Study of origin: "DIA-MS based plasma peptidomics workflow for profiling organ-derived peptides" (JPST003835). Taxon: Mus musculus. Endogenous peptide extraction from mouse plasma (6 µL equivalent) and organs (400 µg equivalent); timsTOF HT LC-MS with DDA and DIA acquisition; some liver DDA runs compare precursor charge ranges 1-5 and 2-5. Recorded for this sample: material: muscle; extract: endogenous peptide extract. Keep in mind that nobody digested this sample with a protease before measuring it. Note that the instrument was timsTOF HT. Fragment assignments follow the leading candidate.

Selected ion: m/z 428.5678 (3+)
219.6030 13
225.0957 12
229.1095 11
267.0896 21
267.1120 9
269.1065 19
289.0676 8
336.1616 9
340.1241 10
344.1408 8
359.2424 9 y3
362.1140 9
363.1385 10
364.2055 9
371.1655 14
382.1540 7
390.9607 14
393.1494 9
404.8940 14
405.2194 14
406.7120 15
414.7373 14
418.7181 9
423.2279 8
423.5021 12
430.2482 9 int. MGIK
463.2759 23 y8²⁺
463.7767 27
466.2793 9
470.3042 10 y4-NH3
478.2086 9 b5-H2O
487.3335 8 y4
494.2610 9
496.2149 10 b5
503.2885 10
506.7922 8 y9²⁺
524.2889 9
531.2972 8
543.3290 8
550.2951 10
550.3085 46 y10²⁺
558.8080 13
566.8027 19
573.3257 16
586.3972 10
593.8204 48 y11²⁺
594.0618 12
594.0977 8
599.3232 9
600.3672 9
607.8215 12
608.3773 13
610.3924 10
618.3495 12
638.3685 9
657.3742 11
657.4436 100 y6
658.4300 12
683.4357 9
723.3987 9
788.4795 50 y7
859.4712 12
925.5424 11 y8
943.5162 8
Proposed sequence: PSSSHMGIKIRA
Estimated confidence: 99%
Other contenders: -
Modifications: none | Formula: C54H94N18O16S | Theoretical neutral mass: 1282.6816 Da | Precursor mass error: -0.0 ppm | Bonds covered: 8 of 11 | Taxon: Mus musculus | Precursor neutral mass: 1282.682 Da | Stretches of unproven order: G7-I8, I10-A12